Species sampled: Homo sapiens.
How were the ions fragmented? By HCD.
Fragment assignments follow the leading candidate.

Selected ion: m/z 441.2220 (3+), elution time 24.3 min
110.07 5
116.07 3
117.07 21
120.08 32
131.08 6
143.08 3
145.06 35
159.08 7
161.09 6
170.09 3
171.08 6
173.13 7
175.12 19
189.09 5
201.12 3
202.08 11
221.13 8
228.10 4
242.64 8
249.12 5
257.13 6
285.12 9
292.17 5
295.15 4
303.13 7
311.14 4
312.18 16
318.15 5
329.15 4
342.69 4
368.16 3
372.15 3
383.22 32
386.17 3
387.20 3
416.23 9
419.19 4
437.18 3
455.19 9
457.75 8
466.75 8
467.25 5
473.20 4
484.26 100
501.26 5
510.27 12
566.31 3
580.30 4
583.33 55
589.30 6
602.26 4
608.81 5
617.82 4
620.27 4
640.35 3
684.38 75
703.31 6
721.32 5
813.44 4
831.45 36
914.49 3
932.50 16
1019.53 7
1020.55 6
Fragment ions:
484.26,y4
684.38,y6
583.33,y5
831.45,y7
145.06,b2
383.22,y3
120.08,immonium F
117.07,a2
175.12,y1
312.18,y2
932.50,y8
510.27,y9(2+)
202.08,b3
416.23,y7(2+)
285.12,b4-H2O
221.13,internal TF-CO
466.75,y8(2+)
457.75,y8-H2O(2+)
242.64,y4(2+)
1019.53,y9
303.13,b4
159.08,internal GT
173.13,internal TV-CO
589.30,y11(2+)
161.09,internal TS-CO
131.08,internal GT-CO
171.08,internal TS-H2O
292.17,y5(2+)
721.32,b8-H2O
249.12,internal TF
189.09,internal TS
608.81,y12-H2O(2+)
501.26,y9-H2O(2+)
110.07,immonium H
473.20,b6-H2O
813.44,y7-H2O
580.30,y11-H2O(2+)
617.82,y12(2+)
620.27,b7-H2O
295.15,y2-NH3
342.69,y6(2+)
914.49,y8-H2O
566.31,y5-NH3
201.12,internal TV
372.15,b5-H2O
Proposed sequence: SGGTSTFTVTAHR, secure, 99%
Theoretical neutral mass: 1320.6422 Da
Explained intensity: 89%
Backbone bonds with an ion: 12 of 12
Source protein: Transmembrane protein 25 (TMEM25, Q86YD3)
Organism: Homo sapiens
Neutral mass: 1320.644 Da
Stretches of unproven order: none